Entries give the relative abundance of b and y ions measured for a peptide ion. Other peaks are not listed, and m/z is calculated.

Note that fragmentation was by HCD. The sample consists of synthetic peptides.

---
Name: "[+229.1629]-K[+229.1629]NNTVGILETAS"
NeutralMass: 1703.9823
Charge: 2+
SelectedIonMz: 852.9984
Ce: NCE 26
mz: [177.087,278.135,407.177,520.261,536.829,587.428,593.371,649.913,690.367,714.435,764.959,800.477,815.514,916.562,1015.630,1072.651,1185.736,1298.820,1427.862]
height: [10,30,30,40,100,20,440,510,20,1000,870,770,20,30,80,20,70,30,30]
ion: ["y2+","y3+","y4+","y5+","b6++","b1+","b7++","b8++","y7+","b9++","b10++","b11++","b3+","b4+","b5+","b6+","b7+","b8+","b9+"]

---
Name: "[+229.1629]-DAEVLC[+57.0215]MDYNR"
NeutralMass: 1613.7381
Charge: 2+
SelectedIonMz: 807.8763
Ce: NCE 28
mz: [175.119,289.162,345.197,416.234,452.225,545.277,567.252,644.345,698.293,757.429,858.323,917.460,971.407,1048.500,1070.476,1163.527,1199.518,1270.555,1440.634]
height: [240,50,330,140,1000,350,70,320,50,260,120,160,150,70,220,760,80,260,80]
ion: ["y1+","y2+","b1+","b2+","y3+","b3+","y4+","b4+","y5+","b5+","y6+","b6+","y7+","b7+","y8+","b8+","y9+","y10+","b10+"]

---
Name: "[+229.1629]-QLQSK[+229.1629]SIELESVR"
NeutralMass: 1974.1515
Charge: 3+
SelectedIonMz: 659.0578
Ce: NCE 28
mz: [175.119,274.187,358.229,361.219,471.313,522.334,565.850,599.371,603.346,622.392,645.385,686.403,686.914,688.901,732.389,743.456,752.930,807.977,809.472,845.473,851.493,901.027,932.505]
height: [1000,115,385,461,154,231,231,115,269,346,269,154,885,269,154,231,231,769,423,115,461,308,115]
ion: ["y1+","y2+","b1+","y3+","b2+","b5++","b6++","b3+","y5+","b7++","y9++","b4+","b8++","y10++","y6+","b9++","y11++","b10++","y12++","y7+","b11++","b12++","y8+"]

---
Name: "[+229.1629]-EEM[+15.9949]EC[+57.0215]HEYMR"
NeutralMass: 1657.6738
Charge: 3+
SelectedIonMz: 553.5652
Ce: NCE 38
mz: [175.119,306.159,359.213,368.166,448.181,469.223,488.255,531.215,595.736,598.265,635.291,677.268,735.324,764.333,895.355,924.364]
height: [400,110,90,570,360,620,370,60,90,1000,150,60,550,210,180,110]
ion: ["y1+","y2+","b1+","y5++","y6++","y3+","b2+","b6++","b7++","y4+","b3+","b8++","y5+","b4+","y6+","b5+"]

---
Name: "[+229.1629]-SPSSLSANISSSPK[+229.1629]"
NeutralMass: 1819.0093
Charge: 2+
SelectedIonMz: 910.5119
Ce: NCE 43
mz: [317.202,376.276,414.255,473.328,501.287,560.361,588.319,647.393,701.403,734.425,752.414,788.435,847.509,859.472,961.552,973.515,1032.589,1086.599,1119.621,1173.631,1260.663,1319.737,1347.695,1503.822]
height: [670,290,20,1000,140,200,320,150,170,240,20,210,70,110,50,280,30,60,40,30,20,20,20,20]
ion: ["b1+","y1+","b2+","y2+","b3+","y3+","b4+","y4+","b5+","y5+","y13++","b6+","y6+","b7+","y7+","b8+","y8+","b9+","y9+","b10+","b11+","y11+","b12+","y13+"]

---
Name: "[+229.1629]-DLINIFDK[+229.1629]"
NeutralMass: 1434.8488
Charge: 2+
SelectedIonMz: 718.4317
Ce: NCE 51
mz: [345.197,376.276,458.281,491.303,571.365,638.371,685.408]
height: [1000,150,330,30,120,30,110]
ion: ["b1+","y1+","b2+","y2+","b3+","y3+","b4+"]

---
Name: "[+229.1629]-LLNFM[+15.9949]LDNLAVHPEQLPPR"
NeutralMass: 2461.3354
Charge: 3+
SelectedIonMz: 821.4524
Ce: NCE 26
mz: [343.254,369.224,418.735,456.338,482.309,487.264,536.799,570.381,572.317,610.367,628.859,685.881,717.450,739.410,813.947,836.462,864.485,973.521,1047.566,1072.590,1092.596,1143.627,1144.619,1206.639,1390.760,1489.829]
height: [65,258,65,65,32,419,65,32,97,32,97,194,65,32,548,1000,65,355,129,129,65,97,65,32,32,65]
ion: ["b1+","y3+","y7++","b2+","y4+","y8++","y9++","b3+","y10++","y5+","y11++","y12++","b4+","y6+","b12++","y7+","b5+","y8+","b16++","y9+","b7+","y10+","b18++","b8+","b10+","b11+"]

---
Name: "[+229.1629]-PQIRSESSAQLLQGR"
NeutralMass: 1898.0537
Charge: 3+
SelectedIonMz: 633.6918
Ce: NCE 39
mz: [175.119,232.140,360.199,362.737,406.253,455.282,470.774,473.283,557.806,568.366,586.367,593.325,657.354,666.355,713.896,722.897,770.438,785.463,834.468,872.495,959.527,1088.569,1175.601]
height: [520,170,230,190,30,360,150,260,180,190,270,260,810,40,350,50,70,170,60,1000,180,60,70]
ion: ["y1+","y2+","y3+","b4++","b5++","b2+","b6++","y4+","b8++","b3+","y5+","b9++","b10++","y12++","b11++","y13++","b12++","y7+","b13++","y8+","y9+","y10+","y11+"]

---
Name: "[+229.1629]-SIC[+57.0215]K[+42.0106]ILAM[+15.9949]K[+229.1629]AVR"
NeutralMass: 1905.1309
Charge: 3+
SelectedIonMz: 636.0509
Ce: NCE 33
mz: [175.119,274.187,317.202,345.224,351.745,380.715,430.286,437.257,460.781,493.799,517.323,529.318,573.865,590.317,658.918,738.933,760.422,781.464,816.983,849.518,866.517,873.507,920.555,986.591]
height: [1000,70,290,120,170,300,200,240,60,150,90,40,50,140,50,60,430,50,110,60,290,300,50,100]
ion: ["y1+","y2+","b1+","y3+","y4++","b4++","b2+","b5++","y6++","b6++","y7++","b7++","y8++","b3+","y9++","y10++","b4+","b9++","b10++","y5+","b11++","b5+","y6+","b6+"]

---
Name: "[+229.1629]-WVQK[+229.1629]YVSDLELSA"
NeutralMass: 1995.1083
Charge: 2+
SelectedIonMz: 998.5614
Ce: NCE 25
mz: [290.171,416.250,419.214,515.318,631.887,643.377,675.403,732.916,789.458,853.980,910.522,954.038,1000.634,1163.698,1262.766,1481.805]
height: [20,30,20,40,120,20,30,440,190,910,1000,680,30,30,50,30]
ion: ["y3+","b1+","y4+","b2+","b6++","b3+","b7++","b8++","b9++","b10++","b11++","b12++","b4+","b5+","b6+","y11+"]

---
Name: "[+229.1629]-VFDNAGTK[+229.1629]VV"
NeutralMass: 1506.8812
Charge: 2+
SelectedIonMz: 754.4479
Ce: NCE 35
mz: [329.239,476.307,574.413,590.332,591.334,646.374,675.460,695.908,732.482,776.414,803.519,833.435,917.562,934.483,1032.589,1179.657]
height: [890,240,220,10,1000,540,120,290,320,180,170,90,470,90,140,310]
ion: ["b1+","b2+","y3+","y9++","b3+","b8++","y4+","b9++","y5+","b5+","y6+","b6+","y7+","b7+","y8+","y9+"]

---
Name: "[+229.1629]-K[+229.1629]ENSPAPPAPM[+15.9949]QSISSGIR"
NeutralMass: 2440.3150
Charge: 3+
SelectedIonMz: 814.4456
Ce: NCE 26
mz: [175.119,358.739,415.760,459.276,507.803,519.289,543.321,546.279,591.848,630.324,640.374,675.893,678.851,719.405,762.896,847.463,917.546,1085.635,1091.551,1259.641,1350.778,1356.694]
height: [41,20,20,163,20,20,714,143,184,20,41,306,1000,20,20,20,61,428,122,82,41,102]
ion: ["y1+","b2++","b3++","b4++","b5++","y5+","b6++","y10++","b7++","y12++","b8++","b9++","y13++","y7+","y15++","y8+","b4+","b6+","y10+","y12+","b9+","y13+"]